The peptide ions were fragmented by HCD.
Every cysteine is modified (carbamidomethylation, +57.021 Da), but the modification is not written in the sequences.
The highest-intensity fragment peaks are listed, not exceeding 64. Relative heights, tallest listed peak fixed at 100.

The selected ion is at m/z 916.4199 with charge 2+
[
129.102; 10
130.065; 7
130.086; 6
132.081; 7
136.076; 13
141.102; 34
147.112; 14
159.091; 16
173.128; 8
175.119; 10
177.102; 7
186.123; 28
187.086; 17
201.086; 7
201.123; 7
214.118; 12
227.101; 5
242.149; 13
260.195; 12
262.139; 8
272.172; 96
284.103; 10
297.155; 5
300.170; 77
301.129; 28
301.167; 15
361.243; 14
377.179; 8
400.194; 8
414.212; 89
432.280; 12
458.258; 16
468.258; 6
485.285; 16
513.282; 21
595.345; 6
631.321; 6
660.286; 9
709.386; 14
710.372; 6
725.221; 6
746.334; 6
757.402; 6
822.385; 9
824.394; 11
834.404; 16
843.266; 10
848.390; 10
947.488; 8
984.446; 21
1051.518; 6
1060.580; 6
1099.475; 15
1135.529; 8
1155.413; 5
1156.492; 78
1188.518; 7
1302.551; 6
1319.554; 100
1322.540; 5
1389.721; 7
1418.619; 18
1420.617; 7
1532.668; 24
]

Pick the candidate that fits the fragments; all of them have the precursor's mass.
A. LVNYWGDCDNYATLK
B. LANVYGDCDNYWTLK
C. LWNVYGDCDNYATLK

The answer is C. b and y ions matched: 10 for A, 4 for B and 17 for C.

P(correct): 99%
Peak labels: 129.10 -> y1-H2O, 130.09 -> y1-NH3, 136.08 -> imm(Y), 147.11 -> y1, 159.09 -> imm(W), 186.12 -> internal NV-CO, 214.12 -> internal NV, 260.20 -> y2, 272.17 -> a2, 300.17 -> b2, 301.13 -> internal WN, 361.24 -> y3, 377.18 -> internal NVY, 400.19 -> internal WNV, 414.21 -> b3, 432.28 -> y4, 485.29 -> a4, 513.28 -> b4, 595.35 -> y5, 660.29 -> y11^2+, 709.39 -> y6, 848.39 -> b7, 984.45 -> y8, 1099.48 -> y9, 1156.49 -> y10, 1319.55 -> y11, 1418.62 -> y12, 1532.67 -> y13